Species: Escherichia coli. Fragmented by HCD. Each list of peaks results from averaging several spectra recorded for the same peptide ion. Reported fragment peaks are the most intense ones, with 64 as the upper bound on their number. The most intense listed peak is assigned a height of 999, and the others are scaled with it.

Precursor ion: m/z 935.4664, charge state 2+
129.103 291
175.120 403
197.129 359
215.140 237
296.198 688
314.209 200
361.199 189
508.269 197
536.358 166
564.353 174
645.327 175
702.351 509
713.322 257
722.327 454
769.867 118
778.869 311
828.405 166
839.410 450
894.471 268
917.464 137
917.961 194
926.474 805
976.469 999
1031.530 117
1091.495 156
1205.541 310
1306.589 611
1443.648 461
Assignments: 976.47 y7, 926.47 parent-H2O++, 296.20 b3-H2O, 1306.59 y10, 702.35 y5, 1443.65 y11, 722.33 y11++, 839.41 y6, 175.12 y1, 197.13 b2-H2O, 778.87 y12++, 1205.54 y9, 894.47 b8, 713.32 y11-H2O++, 215.14 b2, 314.21 b3, 508.27 y3, 361.20 y2, 645.33 y4, 564.35 b5, 828.41 y13++, 536.36 a5, 1091.50 y8, 769.87 y12-H2O++, 1031.53 b9
Possible peptides:
1) ITVLHTNDHHGHFWR [99%]
PTMs: none; Source protein: Protein UshA (ushA, P07024); Protein positions: 34-48; Protein's organism: Escherichia coli